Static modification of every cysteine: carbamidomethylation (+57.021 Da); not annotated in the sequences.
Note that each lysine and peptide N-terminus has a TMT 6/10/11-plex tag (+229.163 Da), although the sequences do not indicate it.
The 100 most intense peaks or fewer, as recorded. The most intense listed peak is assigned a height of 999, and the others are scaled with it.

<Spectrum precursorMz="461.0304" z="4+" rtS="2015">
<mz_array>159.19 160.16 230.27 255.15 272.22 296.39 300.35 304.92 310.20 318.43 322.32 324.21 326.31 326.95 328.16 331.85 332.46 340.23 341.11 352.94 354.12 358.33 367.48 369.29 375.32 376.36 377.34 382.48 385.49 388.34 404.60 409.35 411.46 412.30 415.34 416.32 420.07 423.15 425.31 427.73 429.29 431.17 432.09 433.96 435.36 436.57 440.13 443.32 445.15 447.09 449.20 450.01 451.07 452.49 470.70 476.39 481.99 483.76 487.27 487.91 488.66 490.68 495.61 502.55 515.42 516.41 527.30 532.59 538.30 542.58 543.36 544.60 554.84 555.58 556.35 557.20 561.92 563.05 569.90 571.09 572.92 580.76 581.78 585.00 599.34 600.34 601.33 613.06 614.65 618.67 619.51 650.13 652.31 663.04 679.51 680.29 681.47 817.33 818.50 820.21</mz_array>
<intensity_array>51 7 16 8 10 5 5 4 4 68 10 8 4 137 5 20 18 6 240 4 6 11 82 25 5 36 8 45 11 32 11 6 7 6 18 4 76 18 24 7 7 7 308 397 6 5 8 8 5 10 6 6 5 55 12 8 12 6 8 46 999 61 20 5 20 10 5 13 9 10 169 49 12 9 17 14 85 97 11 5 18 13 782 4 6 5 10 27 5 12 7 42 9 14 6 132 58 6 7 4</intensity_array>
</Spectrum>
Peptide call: QGQHWLEKK
ID confidence: 99%
Also possible: n/a
Mods: only the fixed ones; Formula: C76[13C]12H140N19[15N]3O20; Precursor mass error: -0.2 ppm; Intensity explained: 70%; Bond coverage: 7 of 8; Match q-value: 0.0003; Measured neutral mass: 1840.092 Da; Order not shown by the fragments: G2-Q3
Peak assignments: 376.36: y1 | 367.48: y2^2 | 432.09: y3^2 | 488.66: y4^2 | 581.78: y5^2 | 650.13: y6^2 | 495.61: y8^3 | 543.36: b3 | 680.29: b4 | 341.11: b4^2 | 433.96: b5^2 or y6^3 | 159.19: Imm-W | 377.34: y1+i | 681.47: b4+i

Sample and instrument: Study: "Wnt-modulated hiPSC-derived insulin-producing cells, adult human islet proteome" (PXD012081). In terms of species, the sample is from Homo sapiens. Protein cleavage by trypsin. MS/MS on Orbitrap Fusion, fragmentation by CID. Fragment tolerance: 0.5 m/z.